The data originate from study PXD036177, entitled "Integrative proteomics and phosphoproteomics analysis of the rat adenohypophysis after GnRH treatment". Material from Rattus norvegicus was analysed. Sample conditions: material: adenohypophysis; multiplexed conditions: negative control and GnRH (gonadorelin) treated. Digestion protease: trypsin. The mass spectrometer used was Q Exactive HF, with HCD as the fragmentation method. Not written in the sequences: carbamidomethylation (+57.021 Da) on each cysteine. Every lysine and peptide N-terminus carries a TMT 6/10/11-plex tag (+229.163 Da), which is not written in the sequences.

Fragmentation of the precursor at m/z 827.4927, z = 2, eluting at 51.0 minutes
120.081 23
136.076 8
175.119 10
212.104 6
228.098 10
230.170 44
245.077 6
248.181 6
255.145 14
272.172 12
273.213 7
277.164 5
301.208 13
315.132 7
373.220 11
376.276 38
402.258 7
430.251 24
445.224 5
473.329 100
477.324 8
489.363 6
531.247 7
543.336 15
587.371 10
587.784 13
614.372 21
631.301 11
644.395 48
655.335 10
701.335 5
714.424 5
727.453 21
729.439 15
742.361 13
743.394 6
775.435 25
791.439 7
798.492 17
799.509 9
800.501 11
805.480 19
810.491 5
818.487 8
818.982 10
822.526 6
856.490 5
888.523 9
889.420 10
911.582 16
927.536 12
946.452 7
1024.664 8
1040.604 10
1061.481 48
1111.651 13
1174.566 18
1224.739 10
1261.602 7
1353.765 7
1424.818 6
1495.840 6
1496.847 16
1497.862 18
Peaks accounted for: 175.119 y1, 272.172 y2, 373.220 y3, 856.490 y7, 927.536 y8, 1040.604 y9, 1111.651 y10, 1224.739 y11, 1353.765 y12, 301.208 b1, 430.251 b2, 543.336 b3, 614.372 b4, 727.453 b5, 798.492 b6, 911.582 b7, 1024.664 b8, 255.145 y2-NH3, 273.213 a1, 402.258 a2, 818.487 precursor-H2O++, 818.982 precursor-NH3++, 230.170 intact tag
Interpretation: AELALALLQETPR
Confidence: 99%
Modifications: only the fixed ones
Molecular formula: C71[13C]4H129N18[15N]O22
Monoisotopic mass: 1652.9664 Da
Share of listed intensity explained: 35%
Bond coverage: 11 of 12
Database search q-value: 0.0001
Protein: RBR-type E3 ubiquitin transferase (Rnf31, E9PU29)
Taxon: Rattus norvegicus
Measured neutral mass: 1652.971 Da
Residues whose order the peaks leave open: Q9-E10
Probable co-eluting peptide: YFDSFGDLSSASAIM(+15.99)GNPK (3+, m/z 827.75): 376.276 y1, 473.329 y2, 587.371 y3, 644.395 y4, 655.335 b3, 742.361 b4, 946.452 b6, 1061.481 b7, 1174.566 b8, 1261.602 b9